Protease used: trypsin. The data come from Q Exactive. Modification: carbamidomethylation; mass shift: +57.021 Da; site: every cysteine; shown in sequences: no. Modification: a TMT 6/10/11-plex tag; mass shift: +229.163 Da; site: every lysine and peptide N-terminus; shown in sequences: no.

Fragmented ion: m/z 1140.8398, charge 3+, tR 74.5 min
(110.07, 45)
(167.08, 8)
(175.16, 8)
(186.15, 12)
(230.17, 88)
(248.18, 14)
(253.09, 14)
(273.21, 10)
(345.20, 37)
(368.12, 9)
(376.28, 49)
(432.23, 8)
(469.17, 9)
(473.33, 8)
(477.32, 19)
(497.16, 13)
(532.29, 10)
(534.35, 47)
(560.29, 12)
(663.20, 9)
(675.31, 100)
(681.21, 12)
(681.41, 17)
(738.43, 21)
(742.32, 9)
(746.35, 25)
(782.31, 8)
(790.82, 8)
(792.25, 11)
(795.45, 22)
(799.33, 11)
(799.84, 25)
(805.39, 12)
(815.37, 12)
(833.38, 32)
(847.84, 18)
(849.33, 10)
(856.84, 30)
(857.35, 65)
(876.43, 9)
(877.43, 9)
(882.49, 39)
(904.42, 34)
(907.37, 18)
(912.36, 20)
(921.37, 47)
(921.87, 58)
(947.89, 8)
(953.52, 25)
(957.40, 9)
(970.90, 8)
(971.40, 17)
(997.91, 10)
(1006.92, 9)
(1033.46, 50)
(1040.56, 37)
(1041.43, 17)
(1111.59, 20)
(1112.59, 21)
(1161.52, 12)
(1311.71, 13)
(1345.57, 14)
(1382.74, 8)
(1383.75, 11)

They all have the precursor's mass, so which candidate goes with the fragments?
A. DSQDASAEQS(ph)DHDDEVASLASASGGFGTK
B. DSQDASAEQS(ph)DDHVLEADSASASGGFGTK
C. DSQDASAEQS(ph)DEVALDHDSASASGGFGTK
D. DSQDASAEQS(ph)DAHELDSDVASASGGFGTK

Option A, DSQDASAEQS(ph)DHDDEVASLASASGGFGTK.

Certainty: 0.99
What each peak is:
110.07 immonium H
230.17 cleaved tag
253.09 internal DH
345.20 b1
368.12 internal DHD
376.28 y1
432.23 b2
477.32 y2
497.16 internal HDDE
532.29 a3
534.35 y3
560.29 b3
675.31 b4
681.41 y4
738.43 y5
746.35 b5
795.45 y6
799.33 b13-H3PO4^2+
805.39 a6
815.37 b6-H2O
833.38 b6
856.84 b14-H3PO4^2+
876.43 a7
877.43 a7 isotope
882.49 y7
904.42 b7
921.37 b15-H3PO4^2+
921.87 b15-H3PO4^2+ isotope
953.52 y8
970.90 b16-H3PO4^2+
971.40 b16-H3PO4^2+ isotope
1033.46 b8
1040.56 y9
1111.59 y10
1112.59 y10 isotope
1161.52 b9
1311.71 y12
1345.57 b11-H3PO4
1382.74 y13
1383.75 y13 isotope